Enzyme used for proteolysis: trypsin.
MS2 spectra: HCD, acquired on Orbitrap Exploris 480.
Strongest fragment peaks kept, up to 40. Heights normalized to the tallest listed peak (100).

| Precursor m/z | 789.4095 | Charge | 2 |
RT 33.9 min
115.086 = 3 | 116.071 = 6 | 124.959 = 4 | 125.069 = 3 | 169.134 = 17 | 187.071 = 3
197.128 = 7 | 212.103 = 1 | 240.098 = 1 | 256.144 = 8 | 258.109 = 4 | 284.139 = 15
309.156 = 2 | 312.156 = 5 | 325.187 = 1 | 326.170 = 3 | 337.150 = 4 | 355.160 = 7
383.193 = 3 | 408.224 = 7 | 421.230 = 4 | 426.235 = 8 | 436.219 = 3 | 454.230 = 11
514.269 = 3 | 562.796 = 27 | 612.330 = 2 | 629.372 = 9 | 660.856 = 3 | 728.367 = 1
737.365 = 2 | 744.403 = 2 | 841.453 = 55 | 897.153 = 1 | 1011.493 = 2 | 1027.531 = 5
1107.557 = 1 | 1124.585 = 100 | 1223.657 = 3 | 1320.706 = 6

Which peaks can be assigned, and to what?
- y6, 629.372
- y7, 744.403
- y8, 841.453
- y8++, 421.230
- y9, 1027.531
- y9++, 514.269
- y10, 1124.585
- y10++, 562.796
- y11, 1223.657
- y11++, 612.330
- y12, 1320.706
- y12++, 660.856
- b2, 187.071
- b3, 258.109
- b4, 355.160
- b5, 454.230
- b7, 737.365
- y10-NH3, 1107.557
- b3-H2O, 240.098
- b4-H2O, 337.150
- b5-H2O, 436.219
- a5, 426.235
- internal PV-CO, 169.134
- internal PV, 197.128
- internal PW-CO, 256.144
- internal PW, 284.139
- internal GAPV, 325.187

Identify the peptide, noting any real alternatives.
EGAPVPWPDQAAARL (confidence 99%)

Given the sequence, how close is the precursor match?
Against the calculated m/z of 789.4072, the error is +2.9 ppm.

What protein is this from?
Sulfatase (Amuc_1755, B2UML7), residues 548 to 562.

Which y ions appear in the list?
y6, y7, y8, y9, y10, y11 and y12.

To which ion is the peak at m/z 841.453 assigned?
m/z 841.453, ion y8, the last 8 residues (PDQAAARL), charge 1+.